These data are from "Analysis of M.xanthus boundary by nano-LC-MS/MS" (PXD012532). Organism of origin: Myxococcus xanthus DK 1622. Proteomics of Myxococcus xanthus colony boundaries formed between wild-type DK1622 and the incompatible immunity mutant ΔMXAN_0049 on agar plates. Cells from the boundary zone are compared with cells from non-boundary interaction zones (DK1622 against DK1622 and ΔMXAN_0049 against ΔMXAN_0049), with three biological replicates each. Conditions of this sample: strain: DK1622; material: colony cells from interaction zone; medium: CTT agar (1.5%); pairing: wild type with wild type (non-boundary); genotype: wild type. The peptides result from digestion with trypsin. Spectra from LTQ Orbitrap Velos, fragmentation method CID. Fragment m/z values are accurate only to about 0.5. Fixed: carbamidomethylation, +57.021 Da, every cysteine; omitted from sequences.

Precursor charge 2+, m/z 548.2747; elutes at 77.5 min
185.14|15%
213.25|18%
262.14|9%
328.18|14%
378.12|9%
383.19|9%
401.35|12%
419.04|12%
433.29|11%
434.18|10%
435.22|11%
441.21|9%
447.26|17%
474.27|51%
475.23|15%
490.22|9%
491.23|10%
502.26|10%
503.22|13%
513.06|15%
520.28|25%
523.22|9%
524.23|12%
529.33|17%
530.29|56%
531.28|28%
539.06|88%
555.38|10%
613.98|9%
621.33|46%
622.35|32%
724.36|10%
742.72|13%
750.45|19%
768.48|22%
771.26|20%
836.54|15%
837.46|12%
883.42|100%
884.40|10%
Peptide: LVDFFPDSR, 99%
PTMs: none
Calculated mass: 1094.5397 Da
Mass error: -4.4 ppm
Intensity explained: 47%
Bonds covered: 5 of 8
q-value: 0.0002
Source protein: Conserved domain protein (MXAN_5819, Q1D067)
Location: 75-83
Protein's organism: Myxococcus xanthus
Measured neutral mass: 1094.535 Da
Ion assignments: y7 (883.42); precursor-18^2 (539.06); y4 (474.27); y5 (621.33); y6 (768.48); b2 (213.25); a4 (447.26); a2 (185.14); b3 (328.18); y7+i (884.40); y2 (262.14)